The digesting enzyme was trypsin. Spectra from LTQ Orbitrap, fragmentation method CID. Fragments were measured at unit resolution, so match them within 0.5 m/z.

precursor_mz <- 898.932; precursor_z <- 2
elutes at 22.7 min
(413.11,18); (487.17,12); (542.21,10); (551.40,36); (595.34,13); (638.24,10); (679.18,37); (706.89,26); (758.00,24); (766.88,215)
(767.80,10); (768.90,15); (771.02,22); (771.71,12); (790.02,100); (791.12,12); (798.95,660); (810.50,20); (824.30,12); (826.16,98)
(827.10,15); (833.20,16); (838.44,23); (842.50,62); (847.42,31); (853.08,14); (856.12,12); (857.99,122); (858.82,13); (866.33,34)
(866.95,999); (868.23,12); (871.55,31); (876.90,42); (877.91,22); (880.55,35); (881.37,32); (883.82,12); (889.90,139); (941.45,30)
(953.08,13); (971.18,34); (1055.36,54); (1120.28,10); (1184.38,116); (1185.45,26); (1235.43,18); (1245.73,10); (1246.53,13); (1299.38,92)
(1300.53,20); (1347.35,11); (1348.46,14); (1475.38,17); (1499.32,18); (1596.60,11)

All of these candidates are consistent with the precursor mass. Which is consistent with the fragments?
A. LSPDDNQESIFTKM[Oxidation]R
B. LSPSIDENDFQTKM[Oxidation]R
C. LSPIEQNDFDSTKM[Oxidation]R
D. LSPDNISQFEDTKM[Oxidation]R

The answer is B. In terms of matched b and y ions, the counts are 9 for A, 17 for B, 9 for C and 9 for D.

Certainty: 0.99
Identified fragments: {"798.95": "y13(2+)", "889.90": "precursor-H2O(2+)", "1184.38": "y9", "790.02": "y13-H2O(2+)", "826.16": "y6", "1299.38": "y10", "842.50": "y14(2+)", "1055.36": "y8", "679.18": "y5", "971.18": "b9", "941.45": "y7", "706.89": "y11(2+)", "1185.45": "y9 M+1", "838.44": "b8-H2O", "1300.53": "y10 M+1", "827.10": "y6 M+1"}